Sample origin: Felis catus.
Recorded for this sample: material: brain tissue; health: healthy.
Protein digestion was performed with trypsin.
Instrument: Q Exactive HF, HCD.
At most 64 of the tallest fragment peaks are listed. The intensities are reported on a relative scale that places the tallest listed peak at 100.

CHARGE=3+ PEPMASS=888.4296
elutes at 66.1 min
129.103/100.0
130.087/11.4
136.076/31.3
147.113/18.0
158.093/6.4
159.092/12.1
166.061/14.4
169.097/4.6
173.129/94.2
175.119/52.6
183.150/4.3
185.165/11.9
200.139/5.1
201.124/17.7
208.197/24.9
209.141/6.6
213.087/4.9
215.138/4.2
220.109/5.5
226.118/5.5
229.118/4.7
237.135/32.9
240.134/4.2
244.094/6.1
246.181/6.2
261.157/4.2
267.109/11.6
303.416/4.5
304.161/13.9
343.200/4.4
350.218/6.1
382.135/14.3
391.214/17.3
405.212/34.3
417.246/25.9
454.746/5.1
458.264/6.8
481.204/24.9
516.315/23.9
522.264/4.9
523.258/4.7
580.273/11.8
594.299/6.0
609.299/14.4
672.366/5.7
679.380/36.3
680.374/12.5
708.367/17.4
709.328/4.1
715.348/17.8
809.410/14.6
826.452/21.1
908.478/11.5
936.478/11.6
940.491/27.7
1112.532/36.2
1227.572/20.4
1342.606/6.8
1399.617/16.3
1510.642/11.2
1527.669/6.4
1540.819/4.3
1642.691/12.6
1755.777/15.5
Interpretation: TVKVDEHVIDQGDDGDNFYVIER, near certain
Mods: none; Molecular formula: C115H175N31O42; Precursor error: +6.0 ppm; Backbone bonds with an ion: 17 of 22; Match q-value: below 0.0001; Observed mass: 2662.267 Da; Order not fixed by the main ion series: T1-V2, K3-E6, G15-D16
What each peak is:
136.076,immonium Y
158.093,y1-17
173.129,a2
175.119,y1
201.124,b2
209.141,int. HV-28
229.118,int. ID
237.135,int. HV
244.094,int. DQ
267.109,int. EH
304.161,y2
343.200,int. KVD
350.218,int. HVI
382.135,int. DEH
405.212,b7(2+)
417.246,y3
454.746,b8(2+)
481.204,int. VDEH
516.315,y4
672.366,b6
679.380,y5
809.410,b7
826.452,y6
908.478,b8
940.491,y7
1112.532,y9
1227.572,y10
1342.606,y11
1399.617,y12
1510.642,y13-17
1527.669,y13
1642.691,y14
1755.777,y15